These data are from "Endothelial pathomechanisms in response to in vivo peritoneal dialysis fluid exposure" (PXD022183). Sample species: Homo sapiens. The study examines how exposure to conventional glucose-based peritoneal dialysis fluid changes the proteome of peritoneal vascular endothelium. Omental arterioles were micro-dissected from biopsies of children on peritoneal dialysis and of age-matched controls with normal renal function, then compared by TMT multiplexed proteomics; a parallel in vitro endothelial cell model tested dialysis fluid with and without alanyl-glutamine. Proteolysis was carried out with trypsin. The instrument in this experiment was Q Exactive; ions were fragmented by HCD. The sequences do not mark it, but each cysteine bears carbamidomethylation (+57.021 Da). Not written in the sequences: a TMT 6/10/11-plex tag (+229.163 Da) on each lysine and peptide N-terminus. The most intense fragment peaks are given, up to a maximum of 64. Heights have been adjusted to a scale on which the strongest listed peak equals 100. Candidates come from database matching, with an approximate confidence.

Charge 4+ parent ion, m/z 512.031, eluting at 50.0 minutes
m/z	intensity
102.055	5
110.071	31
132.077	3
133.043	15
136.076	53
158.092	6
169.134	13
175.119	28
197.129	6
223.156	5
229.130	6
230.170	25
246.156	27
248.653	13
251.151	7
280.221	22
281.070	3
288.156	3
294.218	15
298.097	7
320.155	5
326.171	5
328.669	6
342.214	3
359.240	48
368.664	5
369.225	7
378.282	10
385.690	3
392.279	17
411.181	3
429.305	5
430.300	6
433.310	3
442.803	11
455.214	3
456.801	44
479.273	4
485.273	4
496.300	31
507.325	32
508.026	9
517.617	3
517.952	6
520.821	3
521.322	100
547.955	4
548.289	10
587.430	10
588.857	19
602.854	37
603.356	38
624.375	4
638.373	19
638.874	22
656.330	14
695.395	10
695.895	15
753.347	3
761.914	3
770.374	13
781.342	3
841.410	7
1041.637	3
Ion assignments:
521.322  b5++
136.076  immonium Y
359.240  y3+
456.801  b4++
603.356  b6++ isotope
602.854  b6++
110.071  immonium H
496.300  y4+
175.119  y1+
246.156  y2+
230.170  intact tag
638.874  b7++ isotope
638.373  b7++
392.279  b3++
695.895  b8++ isotope
133.043  immonium C(cam)
294.218  b1++
656.330  y5+
770.374  y6+
169.134  int PV-CO
248.653  y4++
587.430  b1+
695.395  b8++
841.410  y7+
251.151  int HL
298.097  int CH
328.669  y5++
229.130  y2-NH3+
158.092  y1-NH3+
197.129  int PV
102.055  immonium E
320.155  y5-NH3++
223.156  int HL-CO
326.171  int PVE
479.273  y4-NH3+
342.214  y3-NH3+
455.214  int PVEE
753.347  y6-NH3+
411.181  int CHL
1041.637  b5+
385.690  y6++
Leading candidate: KPVEEYANCHLAR, near certain, 99%
PTMs: only the fixed ones | Chemical formula: C84[13C]8H147N23[15N]2O25S | Monoisotopic mass: 2044.0930 Da | Bond coverage: 11 of 12 | From protein: Serotransferrin (TF, P02787) | Residues: 588-600 | Taxon: Homo sapiens | Observed mass: 2044.095 Da